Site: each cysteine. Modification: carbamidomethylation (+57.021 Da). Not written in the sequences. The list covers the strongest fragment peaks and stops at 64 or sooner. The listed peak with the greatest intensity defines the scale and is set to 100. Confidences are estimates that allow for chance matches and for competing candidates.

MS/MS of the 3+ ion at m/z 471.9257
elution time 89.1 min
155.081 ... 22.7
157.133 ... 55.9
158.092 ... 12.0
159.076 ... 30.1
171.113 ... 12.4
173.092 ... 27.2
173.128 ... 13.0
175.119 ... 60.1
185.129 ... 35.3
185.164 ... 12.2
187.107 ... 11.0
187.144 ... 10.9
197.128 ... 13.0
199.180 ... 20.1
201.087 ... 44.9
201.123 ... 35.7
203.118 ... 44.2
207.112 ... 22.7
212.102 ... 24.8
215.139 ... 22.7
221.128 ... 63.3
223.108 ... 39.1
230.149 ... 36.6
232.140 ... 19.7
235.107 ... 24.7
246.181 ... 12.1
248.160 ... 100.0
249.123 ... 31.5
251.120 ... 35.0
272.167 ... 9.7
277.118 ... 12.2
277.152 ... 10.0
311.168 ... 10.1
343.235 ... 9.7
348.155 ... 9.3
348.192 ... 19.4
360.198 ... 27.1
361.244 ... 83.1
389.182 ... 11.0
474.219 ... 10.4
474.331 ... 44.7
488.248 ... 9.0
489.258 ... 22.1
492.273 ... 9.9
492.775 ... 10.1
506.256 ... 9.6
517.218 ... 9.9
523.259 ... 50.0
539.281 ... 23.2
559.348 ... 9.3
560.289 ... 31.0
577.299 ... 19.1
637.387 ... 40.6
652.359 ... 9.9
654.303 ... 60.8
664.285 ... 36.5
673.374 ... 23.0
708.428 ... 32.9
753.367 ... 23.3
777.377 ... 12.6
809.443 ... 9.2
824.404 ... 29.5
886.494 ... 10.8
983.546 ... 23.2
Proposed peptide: TKFEAEAYILTK (0.99)
Elemental formula: C66H104N14O20
Bonds covered: 8 of 11
Neutral mass: 1412.755 Da
Termini: one end was not made by the enzyme
Order not shown by the fragments: T1-K2, F3-E4, T11-K12
Annotated peaks:
155.081 ... 22.7 [?]
157.133 ... 55.9 [?]
158.092 ... 12.0 [?]
159.076 ... 30.1 [?]
171.113 ... 12.4 [?]
173.092 ... 27.2 [?]
173.128 ... 13.0 [?]
175.119 ... 60.1 [?]
185.129 ... 35.3 [?]
185.164 ... 12.2 [?]
187.107 ... 11.0 [?]
187.144 ... 10.9 [?]
197.128 ... 13.0 [?]
199.180 ... 20.1 [?]
201.087 ... 44.9 [?]
201.123 ... 35.7 [?]
203.118 ... 44.2 [?]
207.112 ... 22.7 [?]
212.102 ... 24.8 [?]
215.139 ... 22.7 [?]
221.128 ... 63.3 [?]
223.108 ... 39.1 [?]
230.149 ... 36.6 [b2]
232.140 ... 19.7 [?]
235.107 ... 24.7 [?]
246.181 ... 12.1 [?]
248.160 ... 100.0 [y2]
249.123 ... 31.5 [?]
251.120 ... 35.0 [?]
272.167 ... 9.7 [?]
277.118 ... 12.2 [?]
277.152 ... 10.0 [?]
311.168 ... 10.1 [?]
343.235 ... 9.7 [y3-H2O]
348.155 ... 9.3 [int. FEA]
348.192 ... 19.4 [int. AYI]
360.198 ... 27.1 [?]
361.244 ... 83.1 [y3]
389.182 ... 11.0 [?]
474.219 ... 10.4 [?]
474.331 ... 44.7 [y4]
488.248 ... 9.0 [b4-H2O]
489.258 ... 22.1 [?]
492.273 ... 9.9 [?]
492.775 ... 10.1 [?]
506.256 ... 9.6 [b4]
517.218 ... 9.9 [?]
523.259 ... 50.0 [?]
539.281 ... 23.2 [?]
559.348 ... 9.3 [?]
560.289 ... 31.0 [?]
577.299 ... 19.1 [b5]
637.387 ... 40.6 [y5]
652.359 ... 9.9 [?]
654.303 ... 60.8 [?]
664.285 ... 36.5 [?]
673.374 ... 23.0 [?]
708.428 ... 32.9 [y6]
753.367 ... 23.3 [?]
777.377 ... 12.6 [b7]
809.443 ... 9.2 [?]
824.404 ... 29.5 [?]
886.494 ... 10.8 [?]
983.546 ... 23.2 [?]

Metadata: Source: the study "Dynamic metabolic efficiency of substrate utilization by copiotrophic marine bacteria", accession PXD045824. Organisms in this study: Alteromonas macleodii and Ruegeria pomeroyi DSS-3. Sample details: strain: DSS-3; material: cells; medium: acetate. The proteins were cleaved with trypsin. The peptides were measured on Orbitrap Fusion.